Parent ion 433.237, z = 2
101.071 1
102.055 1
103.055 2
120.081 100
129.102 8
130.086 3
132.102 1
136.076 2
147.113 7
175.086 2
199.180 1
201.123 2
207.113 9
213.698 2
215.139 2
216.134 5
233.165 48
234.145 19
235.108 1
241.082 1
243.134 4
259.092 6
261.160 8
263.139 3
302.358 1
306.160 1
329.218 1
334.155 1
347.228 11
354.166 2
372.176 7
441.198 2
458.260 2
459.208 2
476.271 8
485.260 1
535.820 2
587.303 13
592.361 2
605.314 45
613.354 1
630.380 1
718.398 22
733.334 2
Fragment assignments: E immonium 102.055, F immonium 120.081, y1-H2O 129.102, y1-NH3 130.086, y1 147.113, internal-LS 201.123, internal-LE-CO 215.139, y2-H2O 216.134, a2 233.165, y2 234.145, internal-EE-H2O 241.082, internal-LE 243.134, internal-EE 259.092, b2 261.160, y3-H2O 329.218, y3 347.228, internal-LEE-H2O 354.166, internal-LEE 372.176, y4-H2O 458.260, internal-EELS 459.208, y4 476.271, internal-LEEL 485.260, y5-H2O 587.303, y5 605.314, y6 718.398
Rank 1: FLEELSK
Posterior probability: 70%
Other possibilities: FLEEISK (prob. 30%)

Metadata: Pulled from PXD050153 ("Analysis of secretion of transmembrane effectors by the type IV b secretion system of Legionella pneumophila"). Taxonomy: Legionella pneumophila. Protease: trypsin. Peptides were fragmented with HCD and the spectra were recorded on Q Exactive.